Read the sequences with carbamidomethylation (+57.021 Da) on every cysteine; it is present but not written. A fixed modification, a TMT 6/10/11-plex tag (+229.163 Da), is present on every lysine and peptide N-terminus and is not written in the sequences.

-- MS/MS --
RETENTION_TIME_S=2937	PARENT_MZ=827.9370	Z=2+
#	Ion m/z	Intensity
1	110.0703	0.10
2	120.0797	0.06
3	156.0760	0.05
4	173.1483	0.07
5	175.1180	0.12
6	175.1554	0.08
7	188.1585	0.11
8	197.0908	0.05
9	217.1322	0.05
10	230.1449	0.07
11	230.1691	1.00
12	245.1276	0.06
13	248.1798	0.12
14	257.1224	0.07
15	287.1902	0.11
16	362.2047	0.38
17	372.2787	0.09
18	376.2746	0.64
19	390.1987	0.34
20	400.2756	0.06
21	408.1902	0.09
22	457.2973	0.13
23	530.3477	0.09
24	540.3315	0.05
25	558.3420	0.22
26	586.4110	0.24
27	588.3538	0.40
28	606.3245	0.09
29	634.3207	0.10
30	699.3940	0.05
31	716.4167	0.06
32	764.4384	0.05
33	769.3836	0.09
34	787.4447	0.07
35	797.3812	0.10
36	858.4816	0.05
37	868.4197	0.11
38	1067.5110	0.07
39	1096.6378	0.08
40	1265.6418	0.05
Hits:
1) CPFYAAQPDK [confident]
Intensity explained: 64%
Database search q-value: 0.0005
From protein: Heme oxygenase 2 (Hmox2, O70252)
Fragment ions:
- imm F, 120.08
- int PF-CO, 217.13
- tag ion, 230.17
- int PF, 245.13
- a1, 362.20
- y1, 376.27
- b1, 390.20
- int PFY, 408.19
- y3, 588.35
- a3, 606.32
- b3, 634.32
- y4, 716.42
- a4, 769.38
- y5, 787.44
- b4, 797.38
- y6, 858.48
- b5, 868.42
- b7, 1067.51

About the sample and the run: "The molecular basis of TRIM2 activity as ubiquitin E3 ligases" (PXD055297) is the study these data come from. The study covers Homo sapiens and Mus musculus. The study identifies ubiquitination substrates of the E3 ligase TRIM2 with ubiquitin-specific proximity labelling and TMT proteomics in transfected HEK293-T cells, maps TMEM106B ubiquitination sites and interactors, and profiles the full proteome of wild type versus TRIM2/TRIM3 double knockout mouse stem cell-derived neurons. Sample details: method: TMT isobaric labelling, high pH reversed-phase fractionation, nanoLC-MS/MS DDA; fraction: fraction 3. The proteins had been digested by trypsin. Fragmentation: HCD.